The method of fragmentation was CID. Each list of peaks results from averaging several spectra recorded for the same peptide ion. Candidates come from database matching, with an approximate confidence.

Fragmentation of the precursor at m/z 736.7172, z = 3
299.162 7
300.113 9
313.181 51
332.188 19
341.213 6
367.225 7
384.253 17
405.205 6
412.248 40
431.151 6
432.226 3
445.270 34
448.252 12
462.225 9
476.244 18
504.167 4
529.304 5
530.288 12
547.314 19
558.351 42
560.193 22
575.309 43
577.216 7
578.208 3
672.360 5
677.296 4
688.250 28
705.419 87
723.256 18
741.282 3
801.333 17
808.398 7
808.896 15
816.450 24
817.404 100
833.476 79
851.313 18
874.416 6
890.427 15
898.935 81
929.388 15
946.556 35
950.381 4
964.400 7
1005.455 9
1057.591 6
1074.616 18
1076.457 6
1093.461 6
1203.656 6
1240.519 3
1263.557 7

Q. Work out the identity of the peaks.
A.
y3 +NAK: 332.188
y4 +L: 445.270
y5 +L: 558.351
y6 +F: 705.419
y7 +Q: 833.476
y8 +L: 946.556
y9 +Q: 1074.616
y10 +E: 1203.656
y14(2+): 817.404
y15(2+) +Y: 898.935
b4: 313.181
b5 +V: 412.248
b6 +Y: 575.309
b7 +P: 672.360
b9 +SD: 874.416
b10 +M: 1005.455
y7-NH3: 816.450
y9-NH3: 1057.591
y14-H2O(2+): 808.398
y14-NH3(2+): 808.896
y15-NH3(2+): 890.427
a5: 384.253
a6: 547.314
LNA internal: 299.162
PSD internal: 300.113
LLN internal: 341.213
PSDM internal: 431.151
DMEQ internal: 504.167
PSDME internal: 560.193
PSDMEQ internal: 688.250

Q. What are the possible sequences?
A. GALAVYPSDMEQLQFLLNAK
Confidence: very strong
Not ruled out: nothing close

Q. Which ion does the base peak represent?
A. m/z 817.404 is identified as y14(2+), representing the last 14 residues (PSDMEQLQFLLNAK), charge 2+.

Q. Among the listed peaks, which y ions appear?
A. y3, y4, y5, y6, y7, y8, y9, y10, y14 and y15.

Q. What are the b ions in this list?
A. b4, b5, b6, b7, b9 and b10.

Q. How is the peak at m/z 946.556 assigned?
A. The m/z 946.556 peak is y8, meaning the last 8 residues (LQFLLNAK), charge 1+.